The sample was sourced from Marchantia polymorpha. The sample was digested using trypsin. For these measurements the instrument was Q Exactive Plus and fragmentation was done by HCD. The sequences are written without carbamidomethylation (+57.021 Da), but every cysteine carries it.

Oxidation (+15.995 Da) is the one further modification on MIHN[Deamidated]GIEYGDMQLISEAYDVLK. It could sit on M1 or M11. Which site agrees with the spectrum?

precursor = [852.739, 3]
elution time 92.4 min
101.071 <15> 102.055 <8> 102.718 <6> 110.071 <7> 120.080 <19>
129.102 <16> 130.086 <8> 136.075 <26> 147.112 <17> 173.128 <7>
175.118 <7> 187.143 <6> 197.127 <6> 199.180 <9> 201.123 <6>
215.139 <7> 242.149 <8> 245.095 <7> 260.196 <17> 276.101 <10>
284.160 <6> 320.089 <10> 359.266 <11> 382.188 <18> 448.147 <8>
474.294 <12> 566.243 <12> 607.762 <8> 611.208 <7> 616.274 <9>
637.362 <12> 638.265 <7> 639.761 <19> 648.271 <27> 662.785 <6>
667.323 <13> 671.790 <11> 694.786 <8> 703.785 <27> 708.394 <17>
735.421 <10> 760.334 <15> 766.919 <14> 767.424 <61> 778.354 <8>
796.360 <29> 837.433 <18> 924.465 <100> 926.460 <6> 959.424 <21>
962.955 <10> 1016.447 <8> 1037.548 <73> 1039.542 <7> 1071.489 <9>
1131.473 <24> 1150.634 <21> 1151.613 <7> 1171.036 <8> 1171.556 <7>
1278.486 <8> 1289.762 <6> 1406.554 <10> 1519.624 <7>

Result: site M11, MIHN[Deamidated]GIEYGDM[Oxidation]QLISEAYDVLK. Ion evidence (b(7) at 796.360, b(8) at 959.424 and b(10) at 1131.473) fits M11, not M1.

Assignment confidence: high
Peak labels:
101.071	imm(Q)
102.055	imm(E)
110.071	imm(H)
129.102	y(1)-18
130.086	y(1)-17
136.075	imm(Y)
147.112	y(1)
173.128	int(IS-28)
201.123	int(IS)
242.149	int(QL)
260.196	y(2)
276.101	int(M[Oxidation]Q)
320.089	int(GDM[Oxidation])
359.266	y(3)
382.188	b(3)
448.147	int(GDM[Oxidation]Q)
474.294	y(4)
566.243	b(10)(2+)
637.362	y(5)
639.761	b(11)(2+)
667.323	b(6)
694.786	b(12)-18(2+)
703.785	b(12)(2+)
708.394	y(6)
760.334	b(13)(2+)
778.354	b(7)-18
796.360	b(7)
837.433	y(7)
924.465	y(8)
959.424	b(8)
1016.447	b(9)
1037.548	y(9)
1131.473	b(10)
1150.634	y(10)
1406.554	b(12)